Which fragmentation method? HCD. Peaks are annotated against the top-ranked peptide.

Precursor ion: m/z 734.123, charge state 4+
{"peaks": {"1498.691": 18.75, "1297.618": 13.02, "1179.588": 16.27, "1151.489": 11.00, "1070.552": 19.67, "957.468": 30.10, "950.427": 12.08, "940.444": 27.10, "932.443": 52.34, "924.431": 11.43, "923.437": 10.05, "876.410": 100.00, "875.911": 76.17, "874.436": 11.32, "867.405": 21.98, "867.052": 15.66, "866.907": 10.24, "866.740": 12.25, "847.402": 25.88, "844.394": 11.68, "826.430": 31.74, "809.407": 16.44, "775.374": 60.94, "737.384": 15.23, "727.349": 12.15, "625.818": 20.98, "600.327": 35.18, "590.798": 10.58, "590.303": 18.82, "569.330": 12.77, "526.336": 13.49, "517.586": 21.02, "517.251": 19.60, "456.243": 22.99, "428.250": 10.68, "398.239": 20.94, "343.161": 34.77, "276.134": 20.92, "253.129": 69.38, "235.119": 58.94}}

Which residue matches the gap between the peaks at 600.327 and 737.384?
The gap is 137.057, which matches histidine (H), residue mass 137.059.

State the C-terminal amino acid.
Histidine, i.e. H.

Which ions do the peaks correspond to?
y2: 253.129
y5: 600.327
y6: 737.384
y7: 874.436
y10: 1179.588
y10 2+: 590.303
y11 2+: 625.818
y14 2+: 775.374
y14 3+: 517.251
y16 2+: 847.402
y17 2+: 875.911
y18 2+: 932.443
b3: 343.161
b4: 456.243
b5: 569.330
b7: 826.430
b8: 957.468
b9: 1070.552
y2-H2O: 235.119
y17-H2O 2+: 866.907
y18-H2O 2+: 923.437
b7-NH3: 809.407
b8-NH3: 940.444
a4: 428.250
y14 3+ iso1: 517.586
y17 2+ iso1: 876.410

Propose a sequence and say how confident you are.
IDNLLQEMLLGGSPSDAPHAHHPLHPH, 0.90

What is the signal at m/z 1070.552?
The identity of the m/z 1070.552 peak is b9: the first 9 residues (IDNLLQEML), charge 1+.

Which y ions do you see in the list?
y2, y5, y6, y7, y10, y11, y14, y16, y17 and y18.

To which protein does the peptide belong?
Hepatocyte nuclear factor 4-alpha (HNF4A, P41235), residues 366 to 392.

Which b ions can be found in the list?
b3, b4, b5, b7, b8 and b9.